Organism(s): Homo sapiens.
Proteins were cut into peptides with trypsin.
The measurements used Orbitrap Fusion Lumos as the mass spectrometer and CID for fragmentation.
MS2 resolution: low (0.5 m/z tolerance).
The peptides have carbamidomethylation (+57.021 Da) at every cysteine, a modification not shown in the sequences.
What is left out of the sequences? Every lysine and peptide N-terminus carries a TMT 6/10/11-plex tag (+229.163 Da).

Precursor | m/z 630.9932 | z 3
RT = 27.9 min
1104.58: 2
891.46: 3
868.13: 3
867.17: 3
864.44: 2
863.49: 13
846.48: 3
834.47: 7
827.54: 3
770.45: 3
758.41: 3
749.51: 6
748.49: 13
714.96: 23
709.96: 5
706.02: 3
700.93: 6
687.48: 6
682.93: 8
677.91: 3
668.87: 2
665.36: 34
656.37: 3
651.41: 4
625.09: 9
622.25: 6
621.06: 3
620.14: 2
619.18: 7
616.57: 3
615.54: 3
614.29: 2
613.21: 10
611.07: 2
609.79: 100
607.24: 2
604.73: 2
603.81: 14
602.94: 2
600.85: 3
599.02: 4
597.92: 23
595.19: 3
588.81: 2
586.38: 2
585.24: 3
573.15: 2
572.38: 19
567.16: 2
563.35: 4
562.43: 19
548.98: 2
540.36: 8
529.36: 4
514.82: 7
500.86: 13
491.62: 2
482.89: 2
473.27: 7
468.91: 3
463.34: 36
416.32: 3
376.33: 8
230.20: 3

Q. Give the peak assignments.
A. 376.33 [y1 +K] | 463.34 [y2 +S] | 562.43 [y3 +V] | 748.49 [y5 +DA] | 863.49 [y6 +D] | 500.86 [y7++ +H] | 529.36 [y8++ +G] | 602.94 [y9++ +M[Oxidation]] | 709.96 [y11++ +TL] | 473.27 [b2 +QD] | 687.48 [b4 +TL] | 834.47 [b5 +M[Oxidation]] | 891.46 [b6 +G] | 514.82 [b7++ +H] | 572.38 [b8++ +D] | 665.36 [b10++ +DA] | 714.96 [b11++ +V] | 615.54 [y4-H2O] | 846.48 [y6-NH3] | 625.09 [precursor-H2O+++] | 749.51 [y5 isotope] | 864.44 [y6 isotope]

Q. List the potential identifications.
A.
1. QDTLM[Oxidation]GHDDAVSK	99%

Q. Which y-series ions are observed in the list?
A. y1, y2, y3, y5, y6, y7, y8, y9 and y11.